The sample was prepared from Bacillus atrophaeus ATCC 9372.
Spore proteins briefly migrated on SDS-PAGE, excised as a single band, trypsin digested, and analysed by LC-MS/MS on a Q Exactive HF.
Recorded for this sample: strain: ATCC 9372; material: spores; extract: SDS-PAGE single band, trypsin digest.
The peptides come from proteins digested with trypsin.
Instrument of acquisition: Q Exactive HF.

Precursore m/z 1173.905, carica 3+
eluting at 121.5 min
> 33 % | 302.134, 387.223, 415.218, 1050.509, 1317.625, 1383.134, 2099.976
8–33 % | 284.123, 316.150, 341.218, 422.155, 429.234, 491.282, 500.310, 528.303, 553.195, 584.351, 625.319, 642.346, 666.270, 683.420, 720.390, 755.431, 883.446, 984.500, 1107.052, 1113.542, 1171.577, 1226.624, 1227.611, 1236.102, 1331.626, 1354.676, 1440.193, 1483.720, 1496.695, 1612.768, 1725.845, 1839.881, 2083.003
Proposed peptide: VSDLINIMYEELPYNLEEQLETYTQKESK [confident]
Mods: none | Theoretical neutral mass: 3518.7014 Da | Matched intensity: 92% | Bond coverage: 21 of 28 | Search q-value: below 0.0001 | Protein: Pyruvate dehydrogenase E1 component subunit alpha (BATR1942_05060, A0ABN3Z841) | Precursor neutral mass: 3518.693 Da | Residues the ladder does not order: V1-D3, P13-Y14, T24-Q25, K26-K29
Identified fragments: 1050.509 (y17++); 2099.976 (y17+); 302.134 (b3+); 415.218 (b4+); 1383.134 (y22++); 387.223 (a4+); 1317.625 (y21++); 755.431 (b7+); 625.319 (b6-NH3+); 642.346 (b6+); 720.390 (y6+); 1113.542 (y9+); 1496.695 (y24++); 1107.052 (y18++); 984.500 (y8+); 316.150 (int. SDL); 429.234 (int. SDLI); 1612.768 (y13+); 528.303 (b5+); 284.123 (b3-H2O+); 1483.720 (y12+); 1226.624 (y10+); 491.282 (y4+); 422.155 (int. YEE); 1725.845 (y14+); 883.446 (y7+); 553.195 (int. MYEE); 1236.102 (y20++); 500.310 (a5+); 1839.881 (y15+); 1171.577 (y19++); 1354.676 (y11+); 341.218 (int. LIN); 2083.003 (y17-NH3+)